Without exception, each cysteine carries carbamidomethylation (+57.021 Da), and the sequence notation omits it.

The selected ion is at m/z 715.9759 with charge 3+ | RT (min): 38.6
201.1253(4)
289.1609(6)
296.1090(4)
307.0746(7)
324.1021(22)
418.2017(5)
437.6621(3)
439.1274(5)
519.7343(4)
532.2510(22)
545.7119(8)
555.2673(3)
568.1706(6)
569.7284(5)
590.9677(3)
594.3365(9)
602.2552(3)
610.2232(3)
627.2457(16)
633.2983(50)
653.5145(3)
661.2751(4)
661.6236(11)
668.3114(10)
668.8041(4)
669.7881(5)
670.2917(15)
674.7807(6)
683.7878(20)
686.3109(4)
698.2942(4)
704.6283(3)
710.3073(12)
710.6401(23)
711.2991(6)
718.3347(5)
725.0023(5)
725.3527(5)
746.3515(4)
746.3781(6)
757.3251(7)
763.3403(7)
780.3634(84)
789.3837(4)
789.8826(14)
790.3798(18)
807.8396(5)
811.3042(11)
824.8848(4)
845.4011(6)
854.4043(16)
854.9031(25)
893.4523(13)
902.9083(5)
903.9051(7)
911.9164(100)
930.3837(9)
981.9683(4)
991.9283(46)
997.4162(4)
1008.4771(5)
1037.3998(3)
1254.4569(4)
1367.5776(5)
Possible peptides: not identified
Neutral mass: 2144.906 Da

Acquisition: Species: Adineta vaga. Sample conditions: material: whole animal soluble protein extract. The proteins had been digested by trypsin. Mass spectrometer: timsTOF Pro.